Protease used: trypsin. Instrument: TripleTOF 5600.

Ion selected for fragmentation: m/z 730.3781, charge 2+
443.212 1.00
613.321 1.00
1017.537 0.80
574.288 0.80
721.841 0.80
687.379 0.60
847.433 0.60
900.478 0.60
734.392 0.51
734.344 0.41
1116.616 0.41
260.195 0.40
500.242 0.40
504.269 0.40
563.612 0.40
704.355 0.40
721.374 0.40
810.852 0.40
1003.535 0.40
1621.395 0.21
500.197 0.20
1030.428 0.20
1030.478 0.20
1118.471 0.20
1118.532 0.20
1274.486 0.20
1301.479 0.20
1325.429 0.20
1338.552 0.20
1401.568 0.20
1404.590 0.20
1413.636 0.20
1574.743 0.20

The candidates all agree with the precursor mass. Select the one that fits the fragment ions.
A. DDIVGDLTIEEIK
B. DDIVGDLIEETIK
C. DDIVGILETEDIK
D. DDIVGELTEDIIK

C
Compare the matched b and y ions: 5 for A, 5 for B, 9 for C and 5 for D.

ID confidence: 0.99
Peak annotations: y2 260.195 | b4 443.212 | b5 500.242 | y4 504.269 | b6 613.321 | prec-18^2 721.374 | y6 734.344 | y7 847.433 | y9 1017.537 | y10 1116.616